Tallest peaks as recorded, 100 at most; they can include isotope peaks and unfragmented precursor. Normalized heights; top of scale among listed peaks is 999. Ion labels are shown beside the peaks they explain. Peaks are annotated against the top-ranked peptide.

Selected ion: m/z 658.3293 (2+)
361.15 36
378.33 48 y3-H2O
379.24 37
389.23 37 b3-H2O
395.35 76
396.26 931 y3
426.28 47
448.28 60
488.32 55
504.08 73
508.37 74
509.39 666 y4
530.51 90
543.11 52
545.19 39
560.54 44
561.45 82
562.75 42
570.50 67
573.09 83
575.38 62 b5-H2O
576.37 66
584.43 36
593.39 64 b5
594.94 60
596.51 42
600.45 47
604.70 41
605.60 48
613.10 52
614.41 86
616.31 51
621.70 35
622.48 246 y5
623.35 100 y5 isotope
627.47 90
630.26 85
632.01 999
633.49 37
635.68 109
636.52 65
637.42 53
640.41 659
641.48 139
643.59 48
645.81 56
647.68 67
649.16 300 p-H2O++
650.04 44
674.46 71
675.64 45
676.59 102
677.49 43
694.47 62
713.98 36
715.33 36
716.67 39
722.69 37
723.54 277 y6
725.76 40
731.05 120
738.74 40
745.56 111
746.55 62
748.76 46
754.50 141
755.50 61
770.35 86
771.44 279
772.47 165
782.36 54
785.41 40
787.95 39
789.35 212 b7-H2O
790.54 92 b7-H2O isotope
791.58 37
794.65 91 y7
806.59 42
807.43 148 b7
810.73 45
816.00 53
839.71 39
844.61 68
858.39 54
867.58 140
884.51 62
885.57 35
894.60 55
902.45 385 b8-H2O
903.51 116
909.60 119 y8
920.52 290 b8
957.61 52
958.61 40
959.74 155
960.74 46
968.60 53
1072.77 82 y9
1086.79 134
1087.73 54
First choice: ENYDATIIPNR[Label:13C(6)15N(4)] (0.99)
Chemical formula: C50[13C]6H88N12[15N]4O20 | Intensity explained: 37% | Bond coverage: 7 of 10 | Source protein: DNA-directed RNA polymerase subunit beta (rpoB, A6QEJ4) | Species: Staphylococcus aureus | Precursor neutral mass: 1314.644 Da | Order not shown by the fragments: E1-N2, P9-R11

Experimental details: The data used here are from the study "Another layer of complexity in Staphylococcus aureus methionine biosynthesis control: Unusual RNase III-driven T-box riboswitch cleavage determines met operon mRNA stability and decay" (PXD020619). Sample origin: Staphylococcus aureus subsp. aureus str. Newman. enzyme=trypsin. The experiment used CID for fragmentation. Fragment masses are of low resolution, good to about 0.5 m/z.